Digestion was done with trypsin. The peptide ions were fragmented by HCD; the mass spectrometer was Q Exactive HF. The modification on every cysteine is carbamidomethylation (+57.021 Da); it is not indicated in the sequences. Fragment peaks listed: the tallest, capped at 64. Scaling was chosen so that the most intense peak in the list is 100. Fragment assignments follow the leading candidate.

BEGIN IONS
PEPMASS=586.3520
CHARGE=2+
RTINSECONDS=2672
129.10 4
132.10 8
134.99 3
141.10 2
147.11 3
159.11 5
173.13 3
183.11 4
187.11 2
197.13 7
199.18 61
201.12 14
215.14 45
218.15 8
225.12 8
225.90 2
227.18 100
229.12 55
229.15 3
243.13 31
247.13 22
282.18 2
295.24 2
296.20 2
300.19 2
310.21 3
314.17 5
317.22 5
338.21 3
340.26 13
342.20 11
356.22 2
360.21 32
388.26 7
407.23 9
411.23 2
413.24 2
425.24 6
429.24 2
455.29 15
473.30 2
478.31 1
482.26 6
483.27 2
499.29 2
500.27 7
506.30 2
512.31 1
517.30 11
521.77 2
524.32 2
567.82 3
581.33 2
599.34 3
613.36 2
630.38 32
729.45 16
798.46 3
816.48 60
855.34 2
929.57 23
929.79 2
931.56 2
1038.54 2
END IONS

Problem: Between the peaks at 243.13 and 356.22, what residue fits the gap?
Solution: Measured gap 113.09 versus residue mass 113.08: a match to leucine or isoleucine (L/I).

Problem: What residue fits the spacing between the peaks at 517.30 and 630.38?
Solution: The step is 113.08; leucine or isoleucine (L/I) has residue mass 113.08 and matches it.

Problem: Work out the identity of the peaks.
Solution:
* 147.11 = y1 +K
* 218.15 = y2 +A
* 317.22 = y3 +V
* 388.26 = y4 +A
* 517.30 = y5 +E
* 630.38 = y6 +L
* 729.45 = y7 +V
* 816.48 = y8 +S
* 929.57 = y9 +I
* 243.13 = b2 +EL
* 356.22 = b3 +I
* 129.10 = y1-H2O
* 201.12 = y2-NH3
* 300.19 = y3-NH3
* 499.29 = y5-H2O
* 500.27 = y5-NH3
* 613.36 = y6-NH3
* 225.12 = b2-H2O
* 338.21 = b3-H2O
* 425.24 = b4-H2O
* 215.14 = a2
* 159.11 = SV-CO internal
* 187.11 = SV internal
* 199.18 = LI-CO internal
* 227.18 = LI internal
* 314.17 = LEA internal
* 342.20 = VLE internal
* 413.24 = VLEA internal
* 429.24 = SVLE internal

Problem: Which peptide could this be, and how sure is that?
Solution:
#1 ELISVLEAVAK	99%

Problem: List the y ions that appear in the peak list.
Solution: y1, y2, y3, y4, y5, y6, y7, y8 and y9.

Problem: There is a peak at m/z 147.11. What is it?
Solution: m/z 147.11 corresponds to y1, i.e. the last residue (K), charge 1+.

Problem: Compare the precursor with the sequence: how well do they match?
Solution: The calculated value is m/z 586.3503, and the resulting error is +2.9 ppm.